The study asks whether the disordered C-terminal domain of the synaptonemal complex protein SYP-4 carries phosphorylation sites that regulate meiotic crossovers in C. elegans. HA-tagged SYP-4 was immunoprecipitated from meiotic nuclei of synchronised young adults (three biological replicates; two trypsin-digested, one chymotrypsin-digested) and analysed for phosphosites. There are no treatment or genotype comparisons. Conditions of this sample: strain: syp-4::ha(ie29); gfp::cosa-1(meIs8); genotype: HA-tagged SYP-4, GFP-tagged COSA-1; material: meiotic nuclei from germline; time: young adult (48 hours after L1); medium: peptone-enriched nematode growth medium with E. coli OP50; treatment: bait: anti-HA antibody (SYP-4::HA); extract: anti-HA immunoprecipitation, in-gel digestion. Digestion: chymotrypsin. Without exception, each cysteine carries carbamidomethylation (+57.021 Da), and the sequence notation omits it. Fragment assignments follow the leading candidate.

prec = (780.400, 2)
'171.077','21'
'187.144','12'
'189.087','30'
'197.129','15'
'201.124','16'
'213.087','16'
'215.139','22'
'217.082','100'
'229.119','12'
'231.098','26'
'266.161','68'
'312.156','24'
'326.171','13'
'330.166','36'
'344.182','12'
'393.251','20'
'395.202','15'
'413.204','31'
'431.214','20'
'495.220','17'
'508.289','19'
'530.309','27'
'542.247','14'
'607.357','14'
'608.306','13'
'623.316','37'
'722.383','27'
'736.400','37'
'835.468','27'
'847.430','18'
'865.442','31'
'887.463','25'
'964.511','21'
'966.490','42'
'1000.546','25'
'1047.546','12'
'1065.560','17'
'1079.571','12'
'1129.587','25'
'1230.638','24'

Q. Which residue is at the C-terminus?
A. F, that is, phenylalanine.

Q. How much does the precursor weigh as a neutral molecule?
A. The calculation (m/z − 1.00728) × 2 returns 1558.785 Da.

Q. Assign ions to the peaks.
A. 393.251: y3, 530.309: y4, 887.463: y7, 1000.546: y8, 1129.587: y9, 1230.638: y10, 217.082: b2, 330.166: b3, 431.214: b4, 312.156: b3-H2O, 413.204: b4-H2O, 542.247: b5-H2O, 189.087: a2, 187.144: internal LT-CO, 197.129: internal LT-H2O, 201.124: internal DL-CO, 213.087: internal TE-H2O, 215.139: internal LT, 229.119: internal DL, 231.098: internal TE, 266.161: internal HK, 326.171: internal LTE-H2O, 344.182: internal LTE, 395.202: internal EHK, 495.220: internal DLEH, 508.289: internal LEHK

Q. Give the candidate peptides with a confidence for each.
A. TDLTEIDLEHKVF, 99%

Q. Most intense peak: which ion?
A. m/z 217.082 = b2; the first 2 residues (TD), charge 1+.